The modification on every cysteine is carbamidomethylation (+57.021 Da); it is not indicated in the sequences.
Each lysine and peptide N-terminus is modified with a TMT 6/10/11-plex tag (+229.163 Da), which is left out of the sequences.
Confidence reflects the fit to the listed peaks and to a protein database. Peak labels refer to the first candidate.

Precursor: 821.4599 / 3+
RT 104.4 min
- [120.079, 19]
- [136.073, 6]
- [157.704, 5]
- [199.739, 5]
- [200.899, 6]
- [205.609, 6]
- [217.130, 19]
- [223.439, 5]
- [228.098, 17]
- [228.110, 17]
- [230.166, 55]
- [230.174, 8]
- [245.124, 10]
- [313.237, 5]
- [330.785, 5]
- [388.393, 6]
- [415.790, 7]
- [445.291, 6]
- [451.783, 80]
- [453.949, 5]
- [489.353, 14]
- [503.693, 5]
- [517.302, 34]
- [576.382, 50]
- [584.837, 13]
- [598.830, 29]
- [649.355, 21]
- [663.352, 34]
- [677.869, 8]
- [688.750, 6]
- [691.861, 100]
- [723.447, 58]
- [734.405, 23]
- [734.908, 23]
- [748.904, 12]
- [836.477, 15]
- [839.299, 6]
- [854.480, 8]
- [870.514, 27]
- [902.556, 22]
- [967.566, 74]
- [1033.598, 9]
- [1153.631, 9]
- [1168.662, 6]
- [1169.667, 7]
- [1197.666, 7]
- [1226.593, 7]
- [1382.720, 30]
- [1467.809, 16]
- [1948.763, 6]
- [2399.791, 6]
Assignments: 120.079 immonium F; 136.073 immonium Y; 217.130 internal-PF-CO; 230.166 whole tag; 245.124 internal-PF; 445.291 internal-KS; 451.783 b4++; 489.353 y2; 517.302 b5++; 576.382 y3; 598.830 b6++; 663.352 b7++; 691.861 b8++; 723.447 y4; 836.477 internal-PFFSK; 870.514 y5; 902.556 b4; 967.566 y6; 1033.598 b5; 1382.720 b8
Peptide: LKSDMYEGLPFFSKL (very high)
Molecular formula: C108[13C]12H187N20[15N]3O29S; Monoisotopic mass: 2461.3899 Da; Explained intensity: 71%; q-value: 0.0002; Organism: Mus musculus; Order taken from the database: L1-D4, K14-L15

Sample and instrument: Sample organism: Mus musculus. Sample details: run type: fraction series; material: striatum; mixed conditions: vehicle + L-dopa and sitagliptin + L-dopa; fraction: fraction 05. The peptides result from digestion with trypsin. Which instrument and fragmentation? Orbitrap Exploris 240 and HCD.